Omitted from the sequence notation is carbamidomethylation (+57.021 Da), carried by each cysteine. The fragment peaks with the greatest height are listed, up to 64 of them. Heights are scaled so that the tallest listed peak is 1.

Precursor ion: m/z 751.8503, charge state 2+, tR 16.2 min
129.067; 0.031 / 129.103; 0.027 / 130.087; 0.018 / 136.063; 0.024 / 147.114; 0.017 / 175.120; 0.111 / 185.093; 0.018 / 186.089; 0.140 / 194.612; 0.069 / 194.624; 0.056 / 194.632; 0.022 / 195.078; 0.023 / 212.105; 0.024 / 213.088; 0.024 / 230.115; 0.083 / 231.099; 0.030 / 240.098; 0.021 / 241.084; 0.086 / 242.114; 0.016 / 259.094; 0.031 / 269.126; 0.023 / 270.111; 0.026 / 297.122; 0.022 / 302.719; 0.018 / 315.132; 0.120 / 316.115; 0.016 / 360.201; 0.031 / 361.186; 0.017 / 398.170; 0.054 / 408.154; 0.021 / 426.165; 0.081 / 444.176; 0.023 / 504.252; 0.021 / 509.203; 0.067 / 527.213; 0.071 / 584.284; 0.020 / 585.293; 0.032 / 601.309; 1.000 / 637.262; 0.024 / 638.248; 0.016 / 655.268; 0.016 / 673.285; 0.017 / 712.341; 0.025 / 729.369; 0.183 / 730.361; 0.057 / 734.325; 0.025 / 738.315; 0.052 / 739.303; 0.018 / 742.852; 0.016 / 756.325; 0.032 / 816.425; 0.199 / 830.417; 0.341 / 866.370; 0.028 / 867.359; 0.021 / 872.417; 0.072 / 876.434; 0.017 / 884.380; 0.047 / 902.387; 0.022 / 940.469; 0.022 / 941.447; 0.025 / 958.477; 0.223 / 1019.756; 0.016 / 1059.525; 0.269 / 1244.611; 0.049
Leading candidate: EQ[+0.9840]GQTQTQPGSGQR
Confidence in the match: very likely
Alternative assignments: EQGQ[+0.9840]TQTQPGSGQR [long shot]
Mods: deamidation on Q2
Monoisotopic mass: 1501.6757 Da
Mass error: +6.9 ppm
Bonds covered: 10 of 13
Organism: Homo sapiens
Neutral mass: 1501.686 Da
Peak identities, assuming the first: 175.120 y1; 360.201 y3; 504.252 y5; 601.309 y6; 729.369 y7; 830.417 y8; 958.477 y9; 1059.525 y10; 1244.611 y12; 259.094 b2; 316.115 b3; 444.176 b4; 673.285 b6; 902.387 b8; 584.284 y6-17; 712.341 y7-17; 940.469 y9-18; 941.447 y9-17; 585.293 y11-18^2+; 241.084 b2-18; 426.165 b4-18; 527.213 b5-18; 655.268 b6-18; 756.325 b7-18; 884.380 b8-18; 231.099 a2; 742.852 prec-18^2+; 186.089 GQ internal; 212.105 QT-18 internal; 230.115 QT internal; 242.114 PGS internal; 315.132 Q[+0.9840]GQ internal

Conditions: Taxonomy: Homo sapiens. The sample: material: saliva; clinical group: healthy; fraction: 4. The proteins were cleaved with trypsin. How were the ions fragmented? By HCD.